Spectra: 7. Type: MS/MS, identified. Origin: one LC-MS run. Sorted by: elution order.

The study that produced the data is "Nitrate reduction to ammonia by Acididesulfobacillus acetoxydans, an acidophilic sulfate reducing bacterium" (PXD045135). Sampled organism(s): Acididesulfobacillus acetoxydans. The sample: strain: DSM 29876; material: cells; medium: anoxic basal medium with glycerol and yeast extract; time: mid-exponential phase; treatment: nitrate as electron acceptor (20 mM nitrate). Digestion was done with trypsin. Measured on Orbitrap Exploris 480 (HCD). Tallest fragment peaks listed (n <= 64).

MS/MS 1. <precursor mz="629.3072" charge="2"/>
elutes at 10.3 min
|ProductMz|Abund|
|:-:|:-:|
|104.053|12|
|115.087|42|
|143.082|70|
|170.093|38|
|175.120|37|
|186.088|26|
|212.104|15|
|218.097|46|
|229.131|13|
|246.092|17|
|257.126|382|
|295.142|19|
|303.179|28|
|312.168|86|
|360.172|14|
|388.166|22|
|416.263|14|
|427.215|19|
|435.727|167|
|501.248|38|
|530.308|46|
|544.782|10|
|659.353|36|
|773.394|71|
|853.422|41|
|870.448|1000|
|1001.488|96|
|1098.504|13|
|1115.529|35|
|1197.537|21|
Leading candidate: AANMPNENIQR
Probability: 99%
Peak assignments:
104.053  imm(M)
115.087  a2
143.082  b2
175.120  y1
186.088  int(AN)
212.104  int(PN)
218.097  int(NM-CO)
229.131  a3
246.092  int(NM)
257.126  b3
303.179  y2
360.172  a4
388.166  b4
416.263  y3
427.215  y7-NH3++
435.727  y7++
501.248  y8++
530.308  y4
659.353  y5
773.394  y6
853.422  y7-NH3
870.448  y7
1001.488  y8
1098.504  y9-NH3
1115.529  y9

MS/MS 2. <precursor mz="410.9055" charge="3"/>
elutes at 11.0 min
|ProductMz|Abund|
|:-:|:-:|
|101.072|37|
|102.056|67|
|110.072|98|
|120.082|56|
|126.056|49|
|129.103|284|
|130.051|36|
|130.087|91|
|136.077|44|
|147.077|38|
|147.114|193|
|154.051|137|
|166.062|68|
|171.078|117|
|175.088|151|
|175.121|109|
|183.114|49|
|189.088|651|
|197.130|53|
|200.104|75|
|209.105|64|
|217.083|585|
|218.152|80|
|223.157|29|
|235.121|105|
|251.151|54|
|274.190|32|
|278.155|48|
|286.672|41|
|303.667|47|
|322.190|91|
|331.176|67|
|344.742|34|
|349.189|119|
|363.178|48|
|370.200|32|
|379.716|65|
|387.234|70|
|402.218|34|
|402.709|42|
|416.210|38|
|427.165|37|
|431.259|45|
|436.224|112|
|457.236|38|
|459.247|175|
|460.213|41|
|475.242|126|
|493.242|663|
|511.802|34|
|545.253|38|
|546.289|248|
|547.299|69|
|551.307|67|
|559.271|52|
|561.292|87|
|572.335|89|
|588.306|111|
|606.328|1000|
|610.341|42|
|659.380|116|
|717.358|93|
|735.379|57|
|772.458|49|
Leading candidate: AHIHLLAQEAK
Probability: 99%
Peak assignments:
101.072  imm(Q)
102.056  imm(E)
110.072  imm(H)
129.103  y1-H2O
130.087  y1-NH3
147.114  y1
209.105  b2
218.152  y2
286.672  b5++
322.190  b3
457.236  y4-H2O
459.247  b4
511.802  y9++
546.289  y5
572.335  b5
659.380  y6
772.458  y7

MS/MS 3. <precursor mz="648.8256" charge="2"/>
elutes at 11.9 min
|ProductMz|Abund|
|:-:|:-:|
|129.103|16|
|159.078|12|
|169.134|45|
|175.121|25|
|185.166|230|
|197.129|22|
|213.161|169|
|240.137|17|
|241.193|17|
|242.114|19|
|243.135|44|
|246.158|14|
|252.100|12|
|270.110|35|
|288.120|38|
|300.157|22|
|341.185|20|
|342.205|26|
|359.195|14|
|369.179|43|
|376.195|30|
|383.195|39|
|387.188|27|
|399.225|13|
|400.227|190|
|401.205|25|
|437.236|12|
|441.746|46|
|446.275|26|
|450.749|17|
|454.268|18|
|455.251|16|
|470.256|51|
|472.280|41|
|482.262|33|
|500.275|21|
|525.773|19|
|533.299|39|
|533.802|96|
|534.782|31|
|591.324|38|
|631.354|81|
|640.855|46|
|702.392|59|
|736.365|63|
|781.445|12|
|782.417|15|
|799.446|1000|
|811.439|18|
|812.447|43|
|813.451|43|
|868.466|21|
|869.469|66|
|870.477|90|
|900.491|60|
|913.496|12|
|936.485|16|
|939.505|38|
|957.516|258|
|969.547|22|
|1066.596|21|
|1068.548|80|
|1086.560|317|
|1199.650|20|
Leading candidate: TGTTSLPASYGNK
Probability: 90%
Peak assignments:
129.103  y1-H2O
159.078  b2
242.114  b3-H2O
736.365  y7
936.485  y9

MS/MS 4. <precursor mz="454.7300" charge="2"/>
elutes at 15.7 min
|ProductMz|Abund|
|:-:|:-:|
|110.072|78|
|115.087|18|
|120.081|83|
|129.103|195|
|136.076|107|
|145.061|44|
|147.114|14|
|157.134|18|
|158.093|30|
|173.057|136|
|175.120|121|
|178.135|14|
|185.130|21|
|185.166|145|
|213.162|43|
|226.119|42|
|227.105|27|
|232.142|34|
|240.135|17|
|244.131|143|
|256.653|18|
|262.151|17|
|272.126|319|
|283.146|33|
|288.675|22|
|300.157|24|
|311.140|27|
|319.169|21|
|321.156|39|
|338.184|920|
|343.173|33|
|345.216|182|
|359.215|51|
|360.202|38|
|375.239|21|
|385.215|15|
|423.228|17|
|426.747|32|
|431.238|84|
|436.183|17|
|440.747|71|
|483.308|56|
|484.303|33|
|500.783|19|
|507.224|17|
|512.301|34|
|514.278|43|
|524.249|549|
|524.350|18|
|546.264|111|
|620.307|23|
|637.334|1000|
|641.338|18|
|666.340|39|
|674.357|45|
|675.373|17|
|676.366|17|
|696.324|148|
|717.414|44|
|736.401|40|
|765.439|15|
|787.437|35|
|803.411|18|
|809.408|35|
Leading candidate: DGVIADYR
Probability: 99%
Peak assignments:
136.076  imm(Y)
145.061  a2
157.134  int(IA-CO)
158.093  y1-NH3
173.057  b2
175.120  y1
185.130  int(IA)
244.131  a3
272.126  b3
300.157  int(IAD)
319.169  y5++
321.156  y2-NH3
338.184  y2
436.183  y3-NH3
507.224  y4-NH3
524.249  y4
620.307  y5-NH3
637.334  y5
736.401  y6
Likely also present: LVRNPHYFLKDAQGR, 4+, precursor 454.25. Ions: b2 213.162, y2 232.142, y3 360.202, y4 431.238, b4 483.308, y5 546.264

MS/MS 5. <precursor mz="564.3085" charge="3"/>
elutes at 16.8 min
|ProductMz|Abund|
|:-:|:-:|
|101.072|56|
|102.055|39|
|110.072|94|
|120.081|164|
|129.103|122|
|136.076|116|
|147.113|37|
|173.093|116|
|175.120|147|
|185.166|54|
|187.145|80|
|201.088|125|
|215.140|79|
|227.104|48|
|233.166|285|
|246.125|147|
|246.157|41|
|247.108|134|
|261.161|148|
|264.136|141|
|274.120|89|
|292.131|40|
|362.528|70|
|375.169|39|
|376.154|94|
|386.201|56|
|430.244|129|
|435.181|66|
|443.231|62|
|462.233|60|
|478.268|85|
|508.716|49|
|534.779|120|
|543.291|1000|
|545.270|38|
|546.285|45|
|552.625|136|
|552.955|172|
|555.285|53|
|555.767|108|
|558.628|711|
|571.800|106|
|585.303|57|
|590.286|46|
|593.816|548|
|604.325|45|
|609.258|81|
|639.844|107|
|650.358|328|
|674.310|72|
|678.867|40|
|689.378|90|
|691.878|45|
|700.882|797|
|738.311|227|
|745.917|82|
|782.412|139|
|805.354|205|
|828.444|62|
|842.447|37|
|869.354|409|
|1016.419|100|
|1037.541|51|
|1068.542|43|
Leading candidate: AELVAAVAEKTDMSKK
Probability: 90%
Peak assignments:
102.055  imm(E)
129.103  y1-H2O
147.113  y1
173.093  a2
201.088  b2
558.628  precursor-NH3+++
604.325  y11++
639.844  y12++
689.378  y13++
745.917  y14++
1037.541  y9
Likely also present: LFMEM[+15.9949]SAER, 2+, precursor 565.26. Ions: y1 175.120, b2 261.161, y4 462.233, y6 738.311, y7 869.354, y8 1016.419

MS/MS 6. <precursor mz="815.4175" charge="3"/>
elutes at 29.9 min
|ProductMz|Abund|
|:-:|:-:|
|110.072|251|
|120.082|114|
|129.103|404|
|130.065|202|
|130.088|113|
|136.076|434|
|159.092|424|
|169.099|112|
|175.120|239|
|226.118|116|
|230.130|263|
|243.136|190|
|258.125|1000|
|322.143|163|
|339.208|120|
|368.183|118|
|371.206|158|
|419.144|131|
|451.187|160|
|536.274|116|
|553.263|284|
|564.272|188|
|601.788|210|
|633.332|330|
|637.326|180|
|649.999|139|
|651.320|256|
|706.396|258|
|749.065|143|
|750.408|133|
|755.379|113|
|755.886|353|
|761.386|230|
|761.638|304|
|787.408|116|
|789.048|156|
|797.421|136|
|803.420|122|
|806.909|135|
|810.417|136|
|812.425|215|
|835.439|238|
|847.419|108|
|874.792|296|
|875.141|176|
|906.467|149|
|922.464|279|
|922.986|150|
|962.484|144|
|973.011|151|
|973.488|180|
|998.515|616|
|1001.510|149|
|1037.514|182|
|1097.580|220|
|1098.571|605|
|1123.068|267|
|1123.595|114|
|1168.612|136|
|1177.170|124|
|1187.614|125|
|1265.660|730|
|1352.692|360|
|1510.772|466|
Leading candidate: WAIETGYIGTSPAVYETAQMKK
Probability: 99%
Peak assignments:
129.103  y1-H2O
130.088  y1-NH3
136.076  imm(Y)
159.092  imm(W)
169.099  int(PA)
230.130  a2
243.136  int(IE)
258.125  b2
322.143  int(TGY)
371.206  b3
451.187  int(ETGY)
633.332  y11++
706.396  y6
755.886  y14++
803.420  y15-H2O++
812.425  y15++
835.439  y7
922.464  y17++
973.011  y18++
973.488  b9-H2O
998.515  y8
1037.514  y19++
1097.580  y9
1168.612  y10
1265.660  y11
1352.692  y12
1510.772  y14

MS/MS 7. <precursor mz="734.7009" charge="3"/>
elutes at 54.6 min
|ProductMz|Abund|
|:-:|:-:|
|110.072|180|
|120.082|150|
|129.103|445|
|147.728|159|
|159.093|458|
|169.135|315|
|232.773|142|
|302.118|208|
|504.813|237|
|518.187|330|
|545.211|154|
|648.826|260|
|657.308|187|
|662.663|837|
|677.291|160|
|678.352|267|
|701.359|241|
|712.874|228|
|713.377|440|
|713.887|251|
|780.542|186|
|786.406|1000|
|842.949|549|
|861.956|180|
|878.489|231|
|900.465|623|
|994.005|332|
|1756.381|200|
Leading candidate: TDWDIFKSLAERFSEMAR
Probability: 90%
Peak assignments:
120.082  imm(F)
159.093  imm(W)
302.118  int(DW)
518.187  b4
648.826  y11++
712.874  y12++
786.406  y13++
842.949  y14++
900.465  y15++